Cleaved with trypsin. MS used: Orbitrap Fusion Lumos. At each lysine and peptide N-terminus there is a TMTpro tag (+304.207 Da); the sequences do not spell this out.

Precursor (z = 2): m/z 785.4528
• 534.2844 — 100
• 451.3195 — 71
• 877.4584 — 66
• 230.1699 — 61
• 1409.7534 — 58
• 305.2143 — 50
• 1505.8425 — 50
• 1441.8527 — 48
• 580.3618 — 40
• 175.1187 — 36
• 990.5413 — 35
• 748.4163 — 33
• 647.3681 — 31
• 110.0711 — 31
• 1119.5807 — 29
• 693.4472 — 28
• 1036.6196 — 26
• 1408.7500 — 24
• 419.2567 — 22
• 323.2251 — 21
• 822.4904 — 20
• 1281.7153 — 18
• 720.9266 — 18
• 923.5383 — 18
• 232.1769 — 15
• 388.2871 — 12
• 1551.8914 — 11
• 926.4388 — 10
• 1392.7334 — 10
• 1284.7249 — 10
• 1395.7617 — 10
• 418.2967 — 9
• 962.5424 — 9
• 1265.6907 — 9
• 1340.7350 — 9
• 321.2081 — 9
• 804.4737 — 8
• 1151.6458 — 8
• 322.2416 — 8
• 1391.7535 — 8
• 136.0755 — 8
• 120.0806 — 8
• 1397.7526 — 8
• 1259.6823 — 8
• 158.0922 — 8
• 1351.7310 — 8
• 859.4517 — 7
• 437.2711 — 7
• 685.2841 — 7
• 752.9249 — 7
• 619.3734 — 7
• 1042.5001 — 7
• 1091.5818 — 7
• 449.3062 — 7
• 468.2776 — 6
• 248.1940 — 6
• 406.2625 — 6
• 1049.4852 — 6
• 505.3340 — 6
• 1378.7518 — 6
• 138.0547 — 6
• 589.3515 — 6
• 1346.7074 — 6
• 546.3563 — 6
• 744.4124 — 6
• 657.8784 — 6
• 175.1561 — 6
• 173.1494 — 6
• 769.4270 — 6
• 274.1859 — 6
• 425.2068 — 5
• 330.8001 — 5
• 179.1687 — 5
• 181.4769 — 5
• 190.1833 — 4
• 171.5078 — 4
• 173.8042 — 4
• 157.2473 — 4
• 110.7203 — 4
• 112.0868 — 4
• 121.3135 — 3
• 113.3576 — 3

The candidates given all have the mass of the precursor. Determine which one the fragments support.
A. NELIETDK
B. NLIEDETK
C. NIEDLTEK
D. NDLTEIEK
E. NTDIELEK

Candidate D. b and y ions matched: 4 for A, 4 for B, 6 for C, 14 for D and 10 for E.

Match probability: 0.99
Identified fragments: 451.3195: y1, 580.3618: y2, 693.4472: y3, 822.4904: y4, 923.5383: y5, 1036.6196: y6, 1151.6458: y7, 419.2567: b1, 534.2844: b2, 647.3681: b3, 748.4163: b4, 877.4584: b5, 990.5413: b6, 1119.5807: b7, 804.4737: y4-18, 859.4517: b5-18, 619.3734: a3, 962.5424: a6, 305.2143: intact tag